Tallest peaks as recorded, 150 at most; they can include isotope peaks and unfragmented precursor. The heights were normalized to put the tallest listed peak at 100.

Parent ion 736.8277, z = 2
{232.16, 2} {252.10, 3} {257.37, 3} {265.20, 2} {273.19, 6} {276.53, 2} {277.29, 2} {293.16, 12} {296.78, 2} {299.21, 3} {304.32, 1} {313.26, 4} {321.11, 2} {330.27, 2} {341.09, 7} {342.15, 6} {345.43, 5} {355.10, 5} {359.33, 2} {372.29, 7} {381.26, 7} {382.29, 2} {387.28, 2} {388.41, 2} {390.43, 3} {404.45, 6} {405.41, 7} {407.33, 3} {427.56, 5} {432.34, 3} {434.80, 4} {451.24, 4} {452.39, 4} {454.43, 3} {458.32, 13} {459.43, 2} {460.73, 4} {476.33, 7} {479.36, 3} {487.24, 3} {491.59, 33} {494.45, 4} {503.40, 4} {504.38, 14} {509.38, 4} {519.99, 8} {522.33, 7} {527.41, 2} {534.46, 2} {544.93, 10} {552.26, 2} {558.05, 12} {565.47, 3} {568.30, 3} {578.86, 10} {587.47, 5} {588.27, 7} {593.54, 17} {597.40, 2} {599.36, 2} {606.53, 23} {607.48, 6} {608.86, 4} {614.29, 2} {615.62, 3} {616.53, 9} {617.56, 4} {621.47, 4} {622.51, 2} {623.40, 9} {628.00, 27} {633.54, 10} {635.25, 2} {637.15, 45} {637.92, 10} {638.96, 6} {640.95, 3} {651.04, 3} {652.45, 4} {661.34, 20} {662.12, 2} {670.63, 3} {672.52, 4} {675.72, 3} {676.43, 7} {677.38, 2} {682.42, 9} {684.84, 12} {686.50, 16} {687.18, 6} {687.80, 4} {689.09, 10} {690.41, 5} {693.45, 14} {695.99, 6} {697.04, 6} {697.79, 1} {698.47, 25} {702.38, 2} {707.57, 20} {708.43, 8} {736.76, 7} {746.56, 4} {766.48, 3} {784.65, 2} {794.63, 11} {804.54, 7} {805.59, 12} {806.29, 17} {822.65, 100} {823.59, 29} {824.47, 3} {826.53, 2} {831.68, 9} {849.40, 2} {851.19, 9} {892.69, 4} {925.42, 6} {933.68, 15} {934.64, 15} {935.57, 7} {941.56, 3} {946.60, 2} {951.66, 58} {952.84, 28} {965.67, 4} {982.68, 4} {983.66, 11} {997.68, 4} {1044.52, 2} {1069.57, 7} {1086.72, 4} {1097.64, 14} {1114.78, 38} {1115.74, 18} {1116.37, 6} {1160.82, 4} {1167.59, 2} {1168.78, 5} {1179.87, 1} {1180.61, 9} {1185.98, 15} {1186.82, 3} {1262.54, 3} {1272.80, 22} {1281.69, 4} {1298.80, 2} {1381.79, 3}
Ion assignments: 276.53 [y2 +TR] | 404.45 [y3 +Q] | 491.59 [y4 +S] | 606.53 [y5 +D] | 707.57 [y6 +T] | 822.65 [y7 +D] | 951.66 [y8 +E] | 1114.78 [y9 +Y] | 558.05 [y9++] | 593.54 [y10++ +A] | 1272.80 [y11 +S] | 637.15 [y11++] | 766.48 [b7] | 982.68 [b9 +TD] | 1298.80 [b12 +SQT] | 805.59 [y7-NH3] | 933.68 [y8-H2O] | 1097.64 [y9-NH3] | 628.00 [y11-H2O++] | 633.54 [b6-H2O] | 607.48 [y5 isotope] | 708.43 [y6 isotope] | 823.59 [y7 isotope] | 952.84 [y8 isotope] | 1115.74 [y9 isotope]
Best match: SLSAYEDTDSQTR
Confidence: confident, 99%
Molecular formula: C59H93N17O27; Theoretical neutral mass: 1471.6427 Da; Precursor mass error: -1.2 ppm; Share of listed intensity explained: 45%; Backbone bonds with an ion: 11 of 12; From protein: Peptidyl-tRNA hydrolase (pth, A0A8T5CFV9); Residues: 26-38; Taxon: Haloferax volcanii; Observed mass: 1471.641 Da; Termini: one end was not made by the enzyme

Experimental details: The biological material was derived from Haloferax volcanii. The study maps the protein-protein interaction network of archaeal translation initiation factors and RNA polymerase subunits in Haloferax volcanii. N-terminally His6-tagged baits were overproduced in deletion or wild-type strains, affinity isolated under high salt, and co-isolated proteins identified by LC-MS/MS, with DHFR-overproducing and empty-vector strains as negative controls, in three biological replicates. The sample: material: cytoplasmic extract, nickel affinity eluate; extract: His6-tag co-affinity isolation, tryptic digest. Peptides were generated by digestion with trypsin. The instrument was LTQ Orbitrap Velos, and the fragmentation method was CID. Fragments were measured at unit resolution, so match them within 0.5 m/z.